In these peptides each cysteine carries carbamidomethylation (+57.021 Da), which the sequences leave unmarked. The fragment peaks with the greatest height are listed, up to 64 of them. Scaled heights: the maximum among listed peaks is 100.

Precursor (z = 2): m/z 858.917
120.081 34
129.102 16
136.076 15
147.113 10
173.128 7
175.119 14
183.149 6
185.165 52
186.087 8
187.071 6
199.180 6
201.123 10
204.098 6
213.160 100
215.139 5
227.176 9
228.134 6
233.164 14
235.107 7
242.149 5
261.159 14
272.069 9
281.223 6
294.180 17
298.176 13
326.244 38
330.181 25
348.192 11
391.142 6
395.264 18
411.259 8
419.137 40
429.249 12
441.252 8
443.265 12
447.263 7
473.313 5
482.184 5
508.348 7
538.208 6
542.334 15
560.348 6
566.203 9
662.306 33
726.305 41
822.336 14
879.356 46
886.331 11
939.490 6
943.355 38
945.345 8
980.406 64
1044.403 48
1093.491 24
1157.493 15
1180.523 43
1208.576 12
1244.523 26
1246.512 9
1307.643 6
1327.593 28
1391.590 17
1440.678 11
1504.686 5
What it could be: {"VIIFSITGCPFCM[Oxidation]R": "99%"}
Mods: oxidation on M13; Theoretical neutral mass: 1715.8197 Da; Explained intensity: 74%; Order taken from the database: V1-I2, P10-F11, C12-M13
Ions assigned: immonium F (120.081), int SI-CO (173.128), y1 (175.119), a2 (185.165), int II-CO (199.180), int SI (201.123), b2 (213.160), int IT (215.139), int II (227.176), int IF-CO (233.164), int FS (235.107), int IF (261.159), b3 (326.244), int IFS-H2O (330.181), int IFS (348.192), b4 (473.313), y3 (482.184), b5-H2O (542.334), b5 (560.348), y5-CH4SO (662.306), y5 (726.305), y6-CH4SO (822.336), y7-CH4SO (879.356), y6 (886.331), y7 (943.355), y8-CH4SO (980.406), y8 (1044.403), y9-CH4SO (1093.491), y9 (1157.493), y10-CH4SO (1180.523), y10 (1244.523), y11-CH4SO (1327.593), y11 (1391.590), y12-CH4SO (1440.678), y12 (1504.686)

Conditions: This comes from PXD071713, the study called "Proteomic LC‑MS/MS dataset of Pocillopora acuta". Sample origin: Pocillopora acuta. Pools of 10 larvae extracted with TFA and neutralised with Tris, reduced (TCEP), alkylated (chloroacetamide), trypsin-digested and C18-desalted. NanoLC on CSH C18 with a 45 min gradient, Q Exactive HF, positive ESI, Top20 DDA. Experimental condition: material: whole larvae (pool of 10); time: stage 4 settler. Proteins were cut into peptides with trypsin. Data were collected with HCD fragmentation on Q Exactive HF.